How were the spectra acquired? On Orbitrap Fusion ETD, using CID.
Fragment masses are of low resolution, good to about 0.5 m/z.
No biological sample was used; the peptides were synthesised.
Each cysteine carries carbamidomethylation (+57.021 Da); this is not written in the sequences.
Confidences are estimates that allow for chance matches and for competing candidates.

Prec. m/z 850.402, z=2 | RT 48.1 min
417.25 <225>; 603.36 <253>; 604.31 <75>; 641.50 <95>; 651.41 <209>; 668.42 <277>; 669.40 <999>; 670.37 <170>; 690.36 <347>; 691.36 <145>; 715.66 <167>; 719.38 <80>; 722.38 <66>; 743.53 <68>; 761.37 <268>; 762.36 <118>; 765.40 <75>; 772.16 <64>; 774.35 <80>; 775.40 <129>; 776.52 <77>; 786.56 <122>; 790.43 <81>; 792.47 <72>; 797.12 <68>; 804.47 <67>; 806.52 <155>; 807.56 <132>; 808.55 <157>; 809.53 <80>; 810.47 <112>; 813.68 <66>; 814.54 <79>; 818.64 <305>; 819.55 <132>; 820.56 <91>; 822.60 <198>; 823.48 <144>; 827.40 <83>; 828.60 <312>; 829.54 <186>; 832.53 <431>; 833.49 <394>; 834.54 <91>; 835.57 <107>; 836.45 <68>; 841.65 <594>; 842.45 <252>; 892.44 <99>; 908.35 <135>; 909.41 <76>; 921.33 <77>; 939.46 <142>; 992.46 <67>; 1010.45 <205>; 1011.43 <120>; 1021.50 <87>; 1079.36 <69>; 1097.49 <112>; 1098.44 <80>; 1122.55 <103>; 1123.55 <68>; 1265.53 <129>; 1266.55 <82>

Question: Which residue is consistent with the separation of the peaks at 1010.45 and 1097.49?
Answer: The interval measures 87.04 and matches serine (S), residue mass 87.03.

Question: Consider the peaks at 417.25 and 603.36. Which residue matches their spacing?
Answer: The two peaks differ by 186.11; this matches tryptophan (W), residue mass 186.08.

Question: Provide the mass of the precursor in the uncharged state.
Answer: Mass (neutral) 1698.789 Da, computed as (m/z − 1.00728) × 2.

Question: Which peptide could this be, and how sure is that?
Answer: AFMDLTLM(ox)ASWNQR - 0.99

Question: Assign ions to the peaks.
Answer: 417.25 (y3 +NQR), 603.36 (y4 +W), 690.36 (y5 +S), 761.37 (y6 +A), 908.35 (y7 +M(ox)), 1021.50 (y8 +L), 1122.55 (y9 +T), 792.47 (b7), 939.46 (b8 +M(ox)), 1010.45 (b9 +A), 1097.49 (b10 +S), 743.53 (y6-18), 774.35 (b7-18), 921.33 (b8-18), 992.46 (b9-18), 1265.53 (b11-18), 651.41 (a6), 841.65 (parent-18(2+)), 604.31 (y4+i), 691.36 (y5+i), 762.36 (y6+i), 909.41 (y7+i), 1011.43 (b9+i), 1098.44 (b10+i), 1123.55 (y9+i), 1266.55 (b11-18+i)

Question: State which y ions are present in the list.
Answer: y3, y4, y5, y6, y7, y8 and y9.